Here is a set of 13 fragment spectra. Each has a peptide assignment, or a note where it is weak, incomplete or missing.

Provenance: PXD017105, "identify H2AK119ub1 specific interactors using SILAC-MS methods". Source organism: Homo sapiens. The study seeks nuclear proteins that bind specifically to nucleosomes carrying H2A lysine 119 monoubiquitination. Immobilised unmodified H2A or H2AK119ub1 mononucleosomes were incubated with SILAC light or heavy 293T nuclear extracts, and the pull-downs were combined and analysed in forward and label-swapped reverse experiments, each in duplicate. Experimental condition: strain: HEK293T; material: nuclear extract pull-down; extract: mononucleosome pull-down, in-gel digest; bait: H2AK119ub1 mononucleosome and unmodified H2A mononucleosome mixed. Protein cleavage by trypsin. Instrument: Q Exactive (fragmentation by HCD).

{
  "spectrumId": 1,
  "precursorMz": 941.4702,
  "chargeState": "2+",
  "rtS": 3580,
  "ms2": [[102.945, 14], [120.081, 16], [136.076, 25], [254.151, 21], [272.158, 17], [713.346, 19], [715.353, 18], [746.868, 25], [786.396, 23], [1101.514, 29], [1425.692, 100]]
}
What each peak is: y7 = 715.353 | y8 +A = 786.396 | y10 +WE = 1101.514 | y13 +PLN = 1425.692 | y13++ = 713.346 | b3 +GTL = 272.158 | b3-H2O = 254.151
First choice: GTLGQPLNWEAATEAASR[Label:13C(6)15N(4)]
Probability correct: 90%

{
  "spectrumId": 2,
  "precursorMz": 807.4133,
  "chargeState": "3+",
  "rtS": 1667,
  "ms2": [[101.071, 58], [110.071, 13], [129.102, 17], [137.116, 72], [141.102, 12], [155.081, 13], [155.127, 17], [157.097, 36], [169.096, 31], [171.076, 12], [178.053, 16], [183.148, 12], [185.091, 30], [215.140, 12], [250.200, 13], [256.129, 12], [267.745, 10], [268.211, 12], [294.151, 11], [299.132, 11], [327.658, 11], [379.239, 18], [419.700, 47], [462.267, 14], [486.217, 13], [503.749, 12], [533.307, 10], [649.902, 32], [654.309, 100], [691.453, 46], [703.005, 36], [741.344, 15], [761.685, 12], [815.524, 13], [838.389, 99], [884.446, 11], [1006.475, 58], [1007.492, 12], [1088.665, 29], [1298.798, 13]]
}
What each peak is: y1 +K[Label:13C(6)15N(2)] = 155.127 | y5 = 486.217 | y7 +PA = 654.309 | y7++ = 327.658 | y8 +S = 741.344 | y9 +P = 838.389 | y9++ = 419.700 | y11 +PA = 1006.475 | y11++ = 503.749 | b2 +LK[Label:13C(6)15N(2)] = 250.200 | b3 +E = 379.239 | b5 +PG = 533.307 | y1-H2O = 137.116 | internal PA-CO = 141.102 | internal PG = 155.081 | internal SP-CO = 157.097 | internal PA = 169.096 | internal SP = 185.091 | internal SPA = 256.129 | internal GGSP = 299.132 | internal PGPPL = 462.267 | imm(Q) = 101.071
First choice: LK[Label:13C(6)15N(2)]EPGPPLASSQGGSPAPSPAGC[Carbamidomethyl]GGK[Label:13C(6)15N(2)]
Probability correct: 90%

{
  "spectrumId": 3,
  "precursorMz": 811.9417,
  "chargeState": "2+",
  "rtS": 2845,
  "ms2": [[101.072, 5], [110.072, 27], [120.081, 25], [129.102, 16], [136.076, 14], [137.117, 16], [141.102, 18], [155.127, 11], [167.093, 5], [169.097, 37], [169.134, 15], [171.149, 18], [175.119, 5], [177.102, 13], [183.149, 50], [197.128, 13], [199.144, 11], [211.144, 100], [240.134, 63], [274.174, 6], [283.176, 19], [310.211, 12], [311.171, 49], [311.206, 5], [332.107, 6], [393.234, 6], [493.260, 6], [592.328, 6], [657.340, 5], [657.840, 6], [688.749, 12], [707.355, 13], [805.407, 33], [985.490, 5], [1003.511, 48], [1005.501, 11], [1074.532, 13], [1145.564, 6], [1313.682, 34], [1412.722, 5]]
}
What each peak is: y1 +K[Label:13C(6)15N(2)] = 155.127 | y3 +TH = 393.234 | y6 +PWE = 805.407 | y8 +PT = 1003.511 | y9 +A = 1074.532 | y10 +A = 1145.564 | y12 +PA = 1313.682 | y12++ = 657.340 | y13 +V = 1412.722 | b2 +LP = 211.144 | b3 +V = 310.211 | y1-H2O = 137.117 | y2-H2O = 274.174 | y8-H2O = 985.490 | y8-H2O++ = 493.260 | a2 = 183.149 | internal PA-CO = 141.102 | internal PA = 169.097 | internal PV-CO = 169.134 | internal PV = 197.128 | internal PAA = 240.134 | internal PAAA = 311.171 | imm(H) = 110.072 | y12++ isotope = 657.840
First choice: LPVPAAAPTPWETHK[Label:13C(6)15N(2)]
Probability correct: 99%

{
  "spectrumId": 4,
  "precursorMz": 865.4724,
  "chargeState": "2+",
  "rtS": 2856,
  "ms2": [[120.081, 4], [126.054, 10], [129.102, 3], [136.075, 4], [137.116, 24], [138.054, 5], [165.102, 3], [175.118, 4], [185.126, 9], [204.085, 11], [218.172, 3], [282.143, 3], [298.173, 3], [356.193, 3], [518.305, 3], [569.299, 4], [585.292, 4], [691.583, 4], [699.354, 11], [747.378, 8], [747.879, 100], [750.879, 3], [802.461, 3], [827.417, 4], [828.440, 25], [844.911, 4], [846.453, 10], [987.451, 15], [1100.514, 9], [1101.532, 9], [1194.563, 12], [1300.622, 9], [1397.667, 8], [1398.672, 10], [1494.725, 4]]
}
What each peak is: y1 +R[Label:13C(6)15N(4)] = 185.126 | y5 = 585.292 | y7 +EI = 827.417 | y8 +C[Carbamidomethyl] = 987.451 | y12++ = 699.354 | y13++ +P = 747.879 | b2-H2O = 218.172 | internal PPS = 282.143 | internal PSL = 298.173
First choice: K[Label:13C(6)15N(2)]VPPSLLC[Carbamidomethyl]EINTNAR[Label:13C(6)15N(4)]
Probability correct: 90%

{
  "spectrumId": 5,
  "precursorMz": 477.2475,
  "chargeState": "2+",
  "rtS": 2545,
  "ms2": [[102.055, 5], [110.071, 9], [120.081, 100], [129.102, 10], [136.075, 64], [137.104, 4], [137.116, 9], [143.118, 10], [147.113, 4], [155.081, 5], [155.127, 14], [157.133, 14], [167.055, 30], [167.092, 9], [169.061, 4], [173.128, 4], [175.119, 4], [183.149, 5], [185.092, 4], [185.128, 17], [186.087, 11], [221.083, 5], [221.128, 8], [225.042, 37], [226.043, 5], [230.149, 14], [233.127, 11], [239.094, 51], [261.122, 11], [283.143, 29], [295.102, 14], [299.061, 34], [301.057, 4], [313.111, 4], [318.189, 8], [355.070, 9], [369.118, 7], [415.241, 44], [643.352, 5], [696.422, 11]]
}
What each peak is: y1 +K[Label:13C(6)15N(2)] = 155.127 | y2 +Y = 318.189 | y3 +P = 415.241 | y5 +ID = 643.352 | y1-H2O = 137.116 | a2 = 283.143 | internal PY-CO = 233.127 | internal PY = 261.122 | imm(F) = 120.081 | imm(Y) = 136.075
First choice: FYIDPYK[Label:13C(6)15N(2)]
Probability correct: 60%

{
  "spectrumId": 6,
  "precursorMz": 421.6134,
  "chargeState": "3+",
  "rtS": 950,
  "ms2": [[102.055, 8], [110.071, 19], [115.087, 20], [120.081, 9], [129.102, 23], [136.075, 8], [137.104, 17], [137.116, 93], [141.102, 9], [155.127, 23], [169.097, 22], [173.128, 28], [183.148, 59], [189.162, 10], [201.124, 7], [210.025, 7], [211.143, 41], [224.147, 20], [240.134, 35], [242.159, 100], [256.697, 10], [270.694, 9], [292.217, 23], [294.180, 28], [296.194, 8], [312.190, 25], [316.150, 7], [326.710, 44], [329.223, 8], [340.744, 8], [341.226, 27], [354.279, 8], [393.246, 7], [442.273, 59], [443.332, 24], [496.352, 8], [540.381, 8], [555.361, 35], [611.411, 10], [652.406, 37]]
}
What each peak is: y1 +K[Label:13C(6)15N(2)] = 155.127 | y2 +S = 242.159 | y3 +V = 341.226 | y4 +T = 442.273 | y5 +I = 555.361 | y6 +P = 652.406 | y6++ = 326.710 | b2++ +K[Label:13C(6)15N(2)]K[Label:13C(6)15N(2)] = 137.116 | b5 +VPA = 540.381 | b5++ = 270.694 | b6 +A = 611.411 | y2-H2O = 224.147 | b3-H2O = 354.279 | internal PA-CO = 141.102 | internal PA = 169.097 | internal TV-CO = 173.128 | internal PI-CO = 183.148 | internal TV = 201.124 | internal PI = 211.143 | internal PAA = 240.134 | internal PIT-H2O = 294.180 | internal PIT = 312.190
First choice: K[Label:13C(6)15N(2)]K[Label:13C(6)15N(2)]VPAAPITVSK[Label:13C(6)15N(2)]
Probability correct: 99%

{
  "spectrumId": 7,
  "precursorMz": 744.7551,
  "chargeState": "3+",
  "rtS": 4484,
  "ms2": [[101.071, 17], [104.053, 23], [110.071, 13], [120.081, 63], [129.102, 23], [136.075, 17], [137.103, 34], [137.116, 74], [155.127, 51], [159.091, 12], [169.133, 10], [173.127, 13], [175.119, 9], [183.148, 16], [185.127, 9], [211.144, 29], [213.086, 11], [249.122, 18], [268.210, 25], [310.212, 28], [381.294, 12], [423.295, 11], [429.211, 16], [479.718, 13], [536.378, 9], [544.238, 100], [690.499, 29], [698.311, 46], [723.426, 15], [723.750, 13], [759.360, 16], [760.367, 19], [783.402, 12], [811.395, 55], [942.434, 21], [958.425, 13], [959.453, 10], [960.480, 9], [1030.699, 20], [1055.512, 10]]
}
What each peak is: y1 +K[Label:13C(6)15N(2)] = 155.127 | y2 +L = 268.210 | y3 +L = 381.294 | y6 +PLV = 690.499 | y9 +GFK[Label:13C(6)15N(2)] = 1030.699 | b3 +R[Label:13C(6)15N(4)]FD = 429.211 | b4 +D = 544.238 | b6 +PG = 698.311 | b7 +L = 811.395 | b8 +M = 942.434 | b9 +L = 1055.512 | y1-H2O = 137.116 | a7 = 783.402 | internal PL-CO = 183.148 | internal PL = 211.144 | internal DP = 213.086 | internal PLV = 310.212 | internal PLVL = 423.295 | internal PLVLL = 536.378 | imm(M) = 104.053 | imm(F) = 120.081
First choice: R[Label:13C(6)15N(4)]FDDPGLMLM[Oxidation]GFK[Label:13C(6)15N(2)]PLVLLK[Label:13C(6)15N(2)]
Probability correct: 80%
Alternative assignments: R[Label:13C(6)15N(4)]FDDPGLM[Oxidation]LMGFK[Label:13C(6)15N(2)]PLVLLK[Label:13C(6)15N(2)] (20%)
Too few site-determining ions to place the modification firmly.

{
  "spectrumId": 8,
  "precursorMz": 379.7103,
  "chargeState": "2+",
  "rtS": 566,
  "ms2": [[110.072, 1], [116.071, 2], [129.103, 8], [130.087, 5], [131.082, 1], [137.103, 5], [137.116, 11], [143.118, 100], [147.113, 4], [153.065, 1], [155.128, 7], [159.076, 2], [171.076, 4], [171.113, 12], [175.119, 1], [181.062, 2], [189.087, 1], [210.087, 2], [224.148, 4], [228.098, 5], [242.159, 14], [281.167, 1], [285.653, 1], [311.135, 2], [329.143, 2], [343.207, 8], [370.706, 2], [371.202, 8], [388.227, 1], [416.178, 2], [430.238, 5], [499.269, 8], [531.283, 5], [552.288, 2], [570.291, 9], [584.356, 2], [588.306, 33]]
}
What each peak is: y1 +K[Label:13C(6)15N(2)] = 155.128 | y2 +S = 242.159 | y3 +T = 343.207 | y4 +S = 430.238 | y5 +T = 531.283 | y6 +G = 588.306 | b2 +GL = 171.113 | y1-H2O = 137.116 | y2-H2O = 224.148 | y6-H2O = 570.291 | y6-H2O++ = 285.653 | a2 = 143.118 | precursor-H2O++ = 370.706 | precursor-NH3++ = 371.202 | internal GT-CO = 131.082 | internal GT = 159.076 | internal TS-H2O = 171.076 | internal TS = 189.087
First choice: GLGTSTSK[Label:13C(6)15N(2)]
Probability correct: 99%

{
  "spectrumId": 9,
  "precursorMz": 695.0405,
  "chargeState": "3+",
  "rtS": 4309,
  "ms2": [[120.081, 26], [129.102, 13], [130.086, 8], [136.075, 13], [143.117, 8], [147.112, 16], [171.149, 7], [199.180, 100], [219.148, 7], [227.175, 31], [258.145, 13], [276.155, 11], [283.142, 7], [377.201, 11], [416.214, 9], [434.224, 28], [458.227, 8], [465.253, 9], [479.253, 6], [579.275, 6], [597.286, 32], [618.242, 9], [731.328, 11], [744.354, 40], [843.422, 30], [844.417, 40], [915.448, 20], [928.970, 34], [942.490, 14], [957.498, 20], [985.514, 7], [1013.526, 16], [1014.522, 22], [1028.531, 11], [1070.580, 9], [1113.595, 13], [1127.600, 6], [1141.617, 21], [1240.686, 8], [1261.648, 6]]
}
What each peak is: y1 +K = 147.112 | y2 +E = 276.155 | y3 +T = 377.201 | y4 +G = 434.224 | y5 +Y = 597.286 | y6 +F = 744.354 | y7 +V = 843.422 | y8 +V = 942.490 | y9 +A = 1013.526 | y16++ = 928.970 | y17++ +I = 985.514 | b2 +II = 227.175 | b7 = 844.417 | b8 +L = 957.498 | b8++ = 479.253 | b9 +L = 1070.580 | b10 +A = 1141.617 | b11 +V = 1240.686 | y1-H2O = 129.102 | y1-NH3 = 130.086 | y2-H2O = 258.145 | y4-H2O = 416.214 | y5-H2O = 579.275 | a2 = 199.180 | imm(F) = 120.081 | imm(Y) = 136.075
First choice: IISSD[Carbamidomethyl]RDLLAVVFYGTEK
Probability correct: 35%
Alternative assignments: IISSDRD[Carbamidomethyl]LLAVVFYGTEK (35%)
Too few site-determining ions to place the modification firmly.

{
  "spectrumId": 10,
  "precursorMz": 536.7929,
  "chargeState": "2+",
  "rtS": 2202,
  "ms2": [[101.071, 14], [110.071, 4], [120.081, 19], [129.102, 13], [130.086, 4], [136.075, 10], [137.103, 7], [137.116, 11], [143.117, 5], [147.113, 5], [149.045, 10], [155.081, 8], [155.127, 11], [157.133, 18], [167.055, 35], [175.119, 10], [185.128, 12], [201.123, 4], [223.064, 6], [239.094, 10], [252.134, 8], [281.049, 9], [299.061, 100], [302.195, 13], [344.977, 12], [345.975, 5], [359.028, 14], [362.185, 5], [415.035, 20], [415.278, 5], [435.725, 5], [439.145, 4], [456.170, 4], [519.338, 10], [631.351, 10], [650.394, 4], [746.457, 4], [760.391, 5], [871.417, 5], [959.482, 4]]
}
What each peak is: y1 +K[Label:13C(6)15N(2)] = 155.127 | y2 +F = 302.195 | y3 +I = 415.278 | y5 +TD = 631.351 | y6 +E = 760.391 | y8 +AQ = 959.482 | b2 +LA = 185.128 | y1-H2O = 137.116 | y7-NH3 = 871.417 | y7-H2O++ = 435.725 | a2 = 157.133 | imm(Q) = 101.071 | imm(F) = 120.081
First choice: LAQETDIFK[Label:13C(6)15N(2)]
Probability correct: 99%

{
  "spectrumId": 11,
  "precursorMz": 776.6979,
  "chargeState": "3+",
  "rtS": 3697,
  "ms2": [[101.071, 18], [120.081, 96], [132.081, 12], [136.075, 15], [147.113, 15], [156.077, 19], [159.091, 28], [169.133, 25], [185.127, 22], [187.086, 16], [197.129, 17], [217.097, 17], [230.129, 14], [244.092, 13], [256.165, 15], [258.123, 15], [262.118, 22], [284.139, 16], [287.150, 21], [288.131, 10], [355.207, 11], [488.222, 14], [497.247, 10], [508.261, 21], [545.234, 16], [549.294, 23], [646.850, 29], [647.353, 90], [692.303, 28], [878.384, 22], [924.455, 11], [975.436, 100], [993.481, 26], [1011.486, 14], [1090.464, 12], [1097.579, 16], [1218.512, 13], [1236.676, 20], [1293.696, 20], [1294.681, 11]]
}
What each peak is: y1 +R[Label:13C(6)15N(4)] = 185.127 | y2 +A = 256.165 | y4 +C[Carbamidomethyl]E = 545.234 | y5 +F = 692.303 | y6 +W = 878.384 | y7 +P = 975.436 | y7++ = 488.222 | y8 +D = 1090.464 | y9 +Q = 1218.512 | b5 = 508.261 | b9 = 924.455 | b10 +S = 1011.486 | b10-H2O = 993.481 | b10-H2O++ = 497.247 | internal QD = 244.092 | internal PW = 284.139 | imm(Q) = 101.071 | imm(F) = 120.081 | imm(W) = 159.091
First choice: K[Label:13C(6)15N(2)]GAQDPTAFSVQDPWFC[Carbamidomethyl]EAR[Label:13C(6)15N(4)]
Probability correct: 99%

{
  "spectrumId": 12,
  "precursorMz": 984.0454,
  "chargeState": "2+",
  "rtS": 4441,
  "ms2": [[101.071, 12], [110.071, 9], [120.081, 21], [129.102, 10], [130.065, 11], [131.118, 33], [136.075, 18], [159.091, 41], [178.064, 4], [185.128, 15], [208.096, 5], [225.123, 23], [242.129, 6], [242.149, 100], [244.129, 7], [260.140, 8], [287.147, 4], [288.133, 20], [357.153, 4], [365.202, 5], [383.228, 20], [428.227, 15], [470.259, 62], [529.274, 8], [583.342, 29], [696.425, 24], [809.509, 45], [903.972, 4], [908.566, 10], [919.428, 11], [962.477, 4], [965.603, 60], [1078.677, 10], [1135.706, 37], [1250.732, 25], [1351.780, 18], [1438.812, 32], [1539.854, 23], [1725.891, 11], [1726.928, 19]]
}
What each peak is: y1 +R[Label:13C(6)15N(4)] = 185.128 | y3 +PT = 383.228 | y4 +S = 470.259 | y5 +I = 583.342 | y6 +I = 696.425 | y7 +L = 809.509 | y9 +GV = 965.603 | y10 +L = 1078.677 | y11 +G = 1135.706 | y12 +D = 1250.732 | y13 +T = 1351.780 | y14 +S = 1438.812 | y15 +T = 1539.854 | b2 +LQ = 242.149 | b3 +W = 428.227 | b4 +T = 529.274 | b2-NH3 = 225.123 | internal WT-CO = 260.140 | internal WT = 288.133 | imm(Q) = 101.071 | imm(W) = 159.091
First choice: LQWTSTDGLGVLIISPTR[Label:13C(6)15N(4)]
Probability correct: 99%

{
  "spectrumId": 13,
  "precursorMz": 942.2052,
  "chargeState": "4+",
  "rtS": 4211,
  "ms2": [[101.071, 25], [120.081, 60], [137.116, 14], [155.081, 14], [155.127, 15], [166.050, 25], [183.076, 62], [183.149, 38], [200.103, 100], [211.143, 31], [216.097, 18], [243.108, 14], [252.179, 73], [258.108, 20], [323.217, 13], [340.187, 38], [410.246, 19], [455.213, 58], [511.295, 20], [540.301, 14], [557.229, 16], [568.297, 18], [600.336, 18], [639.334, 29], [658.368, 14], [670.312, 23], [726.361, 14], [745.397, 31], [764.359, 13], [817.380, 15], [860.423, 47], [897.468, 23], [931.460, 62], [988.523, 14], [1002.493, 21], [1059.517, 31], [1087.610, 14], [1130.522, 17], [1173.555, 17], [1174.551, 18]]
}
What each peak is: y1 +K[Label:13C(6)15N(2)] = 155.127 | y2 +P = 252.179 | y3 +A = 323.217 | y5 +TS = 511.295 | y6 +F = 658.368 | y7 +S = 745.397 | y8 +D = 860.423 | y9 +A = 931.460 | y10 +A = 1002.493 | y11 +G = 1059.517 | y12 +N = 1173.555 | b2 +AQ = 200.103 | y1-H2O = 137.116 | b2-NH3 = 183.076 | internal PG = 155.081 | internal PL-CO = 183.149 | internal PL = 211.143 | internal SQ = 216.097 | internal ANG = 243.108 | internal QE = 258.108 | internal PLE = 340.187 | internal PLED = 455.213 | internal PLEDL = 568.297 | internal PLEDLA = 639.334 | imm(Q) = 101.071 | imm(F) = 120.081 | y12 isotope = 1174.551
First choice: AQPLEDLASFQELSQTPGHTEELANGAADSFTSAPK[Label:13C(6)15N(2)]
Probability correct: 90%